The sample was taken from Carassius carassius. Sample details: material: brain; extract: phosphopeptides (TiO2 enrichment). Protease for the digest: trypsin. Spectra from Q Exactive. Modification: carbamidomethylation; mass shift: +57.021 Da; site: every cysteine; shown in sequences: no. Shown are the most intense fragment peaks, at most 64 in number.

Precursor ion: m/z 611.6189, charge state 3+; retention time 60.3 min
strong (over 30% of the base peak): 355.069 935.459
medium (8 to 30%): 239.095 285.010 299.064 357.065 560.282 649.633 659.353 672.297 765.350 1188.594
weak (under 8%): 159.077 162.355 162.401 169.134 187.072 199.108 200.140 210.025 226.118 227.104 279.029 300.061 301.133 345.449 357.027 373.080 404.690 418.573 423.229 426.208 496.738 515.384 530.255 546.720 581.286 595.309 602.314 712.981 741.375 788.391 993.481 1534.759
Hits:
  DANKENPEFDLHFEK	90%
Precursor mass error: -1.5 ppm; Intensity explained: 22%; Bonds covered: 6 of 14; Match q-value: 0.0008; Stretches of unproven order: D1-A2, N3-N6, P7-E8, D10-L11, F13-K15
Fragment assignments: 159.077 = a2+, 187.072 = b2+, 423.229 = y3+, 560.282 = y4+, 581.286 = y9++, 672.297 = b6+, 788.391 = y6+, 935.459 = y7+